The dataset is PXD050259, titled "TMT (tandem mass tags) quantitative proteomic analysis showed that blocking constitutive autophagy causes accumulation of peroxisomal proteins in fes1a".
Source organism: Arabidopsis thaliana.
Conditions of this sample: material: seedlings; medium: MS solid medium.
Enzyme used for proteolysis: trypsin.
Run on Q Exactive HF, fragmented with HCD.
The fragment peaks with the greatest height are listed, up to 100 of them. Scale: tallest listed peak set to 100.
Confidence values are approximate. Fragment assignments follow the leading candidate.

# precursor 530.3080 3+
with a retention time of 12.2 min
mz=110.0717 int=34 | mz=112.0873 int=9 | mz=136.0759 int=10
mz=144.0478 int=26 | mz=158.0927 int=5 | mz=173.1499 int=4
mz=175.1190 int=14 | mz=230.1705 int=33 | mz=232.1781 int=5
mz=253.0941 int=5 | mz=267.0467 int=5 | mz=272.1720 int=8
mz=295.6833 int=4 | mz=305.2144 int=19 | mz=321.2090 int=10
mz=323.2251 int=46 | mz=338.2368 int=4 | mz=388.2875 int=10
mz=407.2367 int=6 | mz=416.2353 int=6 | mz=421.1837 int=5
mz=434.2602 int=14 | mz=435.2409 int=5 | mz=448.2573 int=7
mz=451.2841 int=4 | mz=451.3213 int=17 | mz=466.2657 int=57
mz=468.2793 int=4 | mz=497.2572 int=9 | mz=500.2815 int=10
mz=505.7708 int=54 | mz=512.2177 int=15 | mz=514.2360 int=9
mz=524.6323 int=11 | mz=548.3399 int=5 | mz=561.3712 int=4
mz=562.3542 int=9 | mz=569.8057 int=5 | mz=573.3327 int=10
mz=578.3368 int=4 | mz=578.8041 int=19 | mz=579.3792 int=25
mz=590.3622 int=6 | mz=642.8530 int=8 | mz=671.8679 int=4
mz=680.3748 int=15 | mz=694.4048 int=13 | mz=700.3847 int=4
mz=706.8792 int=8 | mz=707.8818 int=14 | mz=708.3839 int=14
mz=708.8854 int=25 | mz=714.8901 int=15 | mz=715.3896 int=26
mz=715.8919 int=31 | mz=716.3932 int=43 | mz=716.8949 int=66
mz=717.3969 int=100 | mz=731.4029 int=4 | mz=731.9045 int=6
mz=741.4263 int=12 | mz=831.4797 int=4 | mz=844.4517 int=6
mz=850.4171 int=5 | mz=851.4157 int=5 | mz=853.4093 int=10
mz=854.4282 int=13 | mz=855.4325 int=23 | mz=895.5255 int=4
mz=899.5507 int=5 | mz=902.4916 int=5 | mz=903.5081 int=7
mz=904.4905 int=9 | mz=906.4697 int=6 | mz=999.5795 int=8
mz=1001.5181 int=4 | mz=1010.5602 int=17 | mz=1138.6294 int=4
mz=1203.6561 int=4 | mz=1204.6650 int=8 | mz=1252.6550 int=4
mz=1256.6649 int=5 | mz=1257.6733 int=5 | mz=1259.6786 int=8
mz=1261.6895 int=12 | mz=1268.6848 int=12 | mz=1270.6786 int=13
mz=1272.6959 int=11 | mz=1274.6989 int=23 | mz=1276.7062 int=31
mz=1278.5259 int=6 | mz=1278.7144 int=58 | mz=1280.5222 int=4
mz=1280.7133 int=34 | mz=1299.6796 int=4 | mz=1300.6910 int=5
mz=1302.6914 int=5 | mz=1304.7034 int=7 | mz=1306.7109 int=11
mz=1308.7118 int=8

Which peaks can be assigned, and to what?
y1	451.3213
y2	579.3792
y3	694.4048
y4	831.4797
y4++	416.2353
y5	902.4916
y6++	500.2815
y7++	578.3368
b1	434.2602
b2	590.3622
b2++	295.6833
b5++	448.2573
b6++	505.7708
b7++	569.8057
y2-H2O	561.3712
y4-H2O++	407.2367
y7-NH3	1138.6294
b2-NH3	573.3327
b4-NH3	741.4263
b6-NH3++	497.2572
a2	562.3542
p-NH3+++	524.6323
Imm-H	110.0717
Imm-R-NH3	112.0873
whole tag	305.2144

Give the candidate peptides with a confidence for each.
[TMTpro]-ERPAHDQK[TMTpro], 0.99

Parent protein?
COP9 signalosome complex subunit 3 (AT9943_LOCUS19111, A0A7G2FEI6), residues 508 to 515 (shared; other genes: 5).

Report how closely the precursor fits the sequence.
The computed m/z is 530.3066; the error is therefore +2.7 ppm.

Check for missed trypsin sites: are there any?
Missed sites: 0.

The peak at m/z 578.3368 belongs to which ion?
The peak at m/z 578.3368 belongs to y7++, i.e. the last 7 residues (RPAHDQK), charge 2+.